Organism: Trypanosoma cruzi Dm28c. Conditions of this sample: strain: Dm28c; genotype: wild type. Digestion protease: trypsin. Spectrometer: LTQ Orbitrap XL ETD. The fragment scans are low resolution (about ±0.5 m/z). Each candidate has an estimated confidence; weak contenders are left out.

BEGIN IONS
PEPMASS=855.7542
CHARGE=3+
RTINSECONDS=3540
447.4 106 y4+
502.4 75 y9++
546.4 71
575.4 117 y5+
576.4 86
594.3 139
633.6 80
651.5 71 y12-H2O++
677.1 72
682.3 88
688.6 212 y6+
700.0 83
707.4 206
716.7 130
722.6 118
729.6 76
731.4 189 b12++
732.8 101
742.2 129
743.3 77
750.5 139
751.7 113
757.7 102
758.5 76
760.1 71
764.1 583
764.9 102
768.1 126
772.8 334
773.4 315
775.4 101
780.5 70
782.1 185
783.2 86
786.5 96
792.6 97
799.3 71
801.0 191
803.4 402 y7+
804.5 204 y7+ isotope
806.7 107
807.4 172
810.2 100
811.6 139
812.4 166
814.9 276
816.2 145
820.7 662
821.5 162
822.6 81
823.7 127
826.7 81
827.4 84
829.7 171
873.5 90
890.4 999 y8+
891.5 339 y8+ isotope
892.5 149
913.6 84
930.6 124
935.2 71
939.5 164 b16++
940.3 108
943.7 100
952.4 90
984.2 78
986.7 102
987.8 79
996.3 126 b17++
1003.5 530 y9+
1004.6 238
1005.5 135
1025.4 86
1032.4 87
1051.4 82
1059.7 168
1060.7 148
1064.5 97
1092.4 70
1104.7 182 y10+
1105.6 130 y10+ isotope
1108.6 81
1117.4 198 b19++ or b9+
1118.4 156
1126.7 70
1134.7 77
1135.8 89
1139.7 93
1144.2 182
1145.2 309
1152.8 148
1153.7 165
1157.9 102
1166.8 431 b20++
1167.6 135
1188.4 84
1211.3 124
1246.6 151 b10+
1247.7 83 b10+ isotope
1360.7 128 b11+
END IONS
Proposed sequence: IFSDEQHFIENTTLSDIQNVSK
ID confidence: almost certain, 99%
Other candidates: none
Molecular formula: C112H173N29O40 | Explained intensity: 31% | Backbone bonds with an ion: 10 of 21 | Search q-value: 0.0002 | From protein: SAM domain-containing protein (TCDM_00291, V5C230) | Taxon: Trypanosoma cruzi | Measured neutral mass: 2564.241 Da